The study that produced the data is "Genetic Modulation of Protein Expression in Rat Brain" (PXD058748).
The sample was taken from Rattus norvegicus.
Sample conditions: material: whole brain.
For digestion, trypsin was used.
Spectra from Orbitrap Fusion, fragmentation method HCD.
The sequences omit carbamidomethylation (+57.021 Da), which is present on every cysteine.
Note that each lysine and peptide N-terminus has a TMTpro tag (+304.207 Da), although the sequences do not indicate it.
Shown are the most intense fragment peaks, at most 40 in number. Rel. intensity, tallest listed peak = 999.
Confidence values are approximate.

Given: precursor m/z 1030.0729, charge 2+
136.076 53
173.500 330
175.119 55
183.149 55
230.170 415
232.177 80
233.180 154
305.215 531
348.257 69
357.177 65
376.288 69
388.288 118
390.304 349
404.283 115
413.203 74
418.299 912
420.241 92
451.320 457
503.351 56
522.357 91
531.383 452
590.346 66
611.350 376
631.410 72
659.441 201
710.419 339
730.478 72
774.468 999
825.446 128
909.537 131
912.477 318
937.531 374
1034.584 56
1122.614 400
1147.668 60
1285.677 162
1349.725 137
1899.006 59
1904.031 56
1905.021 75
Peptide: LLQDYPISDVCK
Reliability: 99%
Mods: only the fixed ones | Monoisotopic mass: 2058.1317 Da | Error: -0.2 ppm | Share of listed intensity explained: 76% | Bond coverage: 11 of 11 | Species: Rattus norvegicus
Fragment matches: 136.076: Imm-Y, 305.215: whole tag, 357.177: internal-LQD, 390.304: a(1), 413.203: internal-PISD, 418.299: b(1), 451.320: y(1), 531.383: b(2), 611.350: y(2), 659.441: b(3), 710.419: y(3), 774.468: b(4), 825.446: y(4), 909.537: a(5), 912.477: y(5), 937.531: b(5), 1034.584: b(6), 1122.614: y(7), 1147.668: b(7), 1285.677: y(8), 1349.725: b(9)